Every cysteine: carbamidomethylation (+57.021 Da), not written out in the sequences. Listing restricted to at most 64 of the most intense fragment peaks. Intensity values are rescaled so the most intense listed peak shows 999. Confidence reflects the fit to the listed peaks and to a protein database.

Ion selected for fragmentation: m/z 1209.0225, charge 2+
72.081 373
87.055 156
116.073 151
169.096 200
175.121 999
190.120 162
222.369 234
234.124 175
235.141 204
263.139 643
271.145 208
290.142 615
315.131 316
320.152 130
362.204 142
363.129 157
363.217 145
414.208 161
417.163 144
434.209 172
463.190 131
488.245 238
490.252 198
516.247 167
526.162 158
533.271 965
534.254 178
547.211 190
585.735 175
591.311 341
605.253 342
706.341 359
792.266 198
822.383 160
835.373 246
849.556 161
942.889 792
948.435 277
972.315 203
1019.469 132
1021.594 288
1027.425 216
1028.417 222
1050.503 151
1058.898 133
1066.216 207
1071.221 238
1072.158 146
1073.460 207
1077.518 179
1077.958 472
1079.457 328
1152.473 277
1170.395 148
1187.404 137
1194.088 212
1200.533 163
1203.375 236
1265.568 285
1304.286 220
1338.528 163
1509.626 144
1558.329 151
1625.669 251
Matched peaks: [(72.081, "imm V"), (87.055, "imm N"), (175.121, "y1"), (235.141, "a2"), (263.139, "b2"), (290.142, "y2"), (362.204, "b3"), (490.252, "y4"), (516.247, "b5-NH3"), (533.271, "b5"), (591.311, "y5"), (706.341, "y6"), (835.373, "y7"), (942.889, "y16^2"), (1028.417, "y18^2"), (1077.958, "y19^2"), (1152.473, "b10"), (1200.533, "p-NH3^2"), (1265.568, "y11"), (1338.528, "b12"), (1509.626, "y13")]
Match: VYVGNPYDEDGEMLEDTSLDR - 99%
Modifications: none
Molecular formula: C102H153N25O41S
Calculated monoisotopic mass: 2416.0377 Da
Explained intensity: 49%
Cleavages seen: 12 of 20
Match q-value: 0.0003
Protein's organism: Haloferax mediterranei
Residues whose order the peaks leave open: V1-Y2, G4-N5, P6-D8, E9-D10, G11-E12, M13-L14, S18-L19

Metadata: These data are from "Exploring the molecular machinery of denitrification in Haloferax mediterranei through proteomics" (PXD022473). The analysed material came from Haloferax mediterranei ATCC 33500. Sample details: strain: R-4 (ATCC 33500); material: membrane fraction (detergent micelles); genotype: wild type; treatment: anaerobic with 50 mM nitrate (denitrifying); time: 6 days anaerobic incubation; medium: 20% salt water with 0.5% yeast extract; extract: Triton X-100 solubilised membrane proteins; method: reversed-phase peptide LC, positive ESI QTOF, Auto MS/MS. Proteins were cut into peptides with trypsin. Fragmented using CID.